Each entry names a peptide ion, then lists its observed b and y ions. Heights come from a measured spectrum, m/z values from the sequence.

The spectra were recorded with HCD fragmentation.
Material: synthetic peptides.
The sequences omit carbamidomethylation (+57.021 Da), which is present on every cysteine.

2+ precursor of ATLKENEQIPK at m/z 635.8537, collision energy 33
244.166  999 <y2>
857.436  160 <y7>
493.269  130 <y8(2+)>
1027.542  120 <b9>
147.113  90 <y1>
549.811  90 <y9(2+)>
914.458  90 <b8>
985.531  90 <y8>
173.092  70 <b2>
728.394  60 <y6>
357.250  50 <y3>
543.314  50 <b5>
786.399  50 <b7>
600.335  40 <y10(2+)>
1098.615  30 <y9>
393.703  20 <b7(2+)>
414.271  20 <b4>
457.733  20 <b8(2+)>
485.308  20 <y4>
657.357  20 <b6>

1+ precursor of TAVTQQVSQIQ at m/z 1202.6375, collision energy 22
1056.568  999 <b10>
728.394  450 <b7>
943.484  380 <b9>
629.325  150 <b6>
815.426  110 <b8>
702.378  80 <y6>
931.484  70 <y8>
574.320  40 <y5>
830.437  40 <y7>
501.267  30 <b5>
1030.553  30 <y9>
475.251  20 <y4>

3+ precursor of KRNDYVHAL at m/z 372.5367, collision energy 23
457.236  999 <b7(2+)>
492.754  430 <b8(2+)>
203.139  270 <y2>
132.102  260 <y1>
257.640  220 <b4(2+)>
439.266  170 <y4>
494.254  170 <y8(2+)>
602.330  170 <y5>
340.198  130 <y3>
776.405  90 <b6>
388.706  40 <b6(2+)>
514.273  40 <b4>
301.668  20 <y5(2+)>
339.172  20 <b5(2+)>
200.127  10 <b3(2+)>
399.246  10 <b3>
677.337  10 <b5>
717.357  10 <y6>

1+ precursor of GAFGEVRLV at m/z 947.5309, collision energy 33
486.340  999 <y4>
717.368  540 <b7>
462.198  329 <b5>
387.271  200 <y3>
333.156  176 <b4>
561.267  153 <b6>
830.452  153 <b8>
276.134  141 <b3>
231.170  106 <y2>

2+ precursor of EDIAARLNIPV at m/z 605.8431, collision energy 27
215.139  999 <y2>
996.547  569 <b9>
883.463  150 <b8>
853.525  110 <y8>
245.077  70 <b2>
782.488  50 <y7>
442.235  30 <b8(2+)>
966.609  30 <y9>
328.223  20 <y3>
358.161  20 <b3>
711.451  20 <y6>
498.777  10 <b9(2+)>
656.336  10 <b6>
769.420  10 <b7>

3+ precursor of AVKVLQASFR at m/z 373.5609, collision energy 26
480.257  999 <y4>
409.219  599 <y3>
474.785  420 <y8(2+)>
721.399  310 <y6>
398.276  220 <b4>
175.119  210 <y1>
608.315  200 <y5>
820.468  180 <y7>
322.187  170 <y2>
511.360  160 <b5>
171.113  150 <b2>
299.208  60 <b3>
524.319  60 <y9(2+)>
205.113  40 <y3(2+)>
639.419  40 <b6>
320.213  20 <b6(2+)>
240.632  10 <y4(2+)>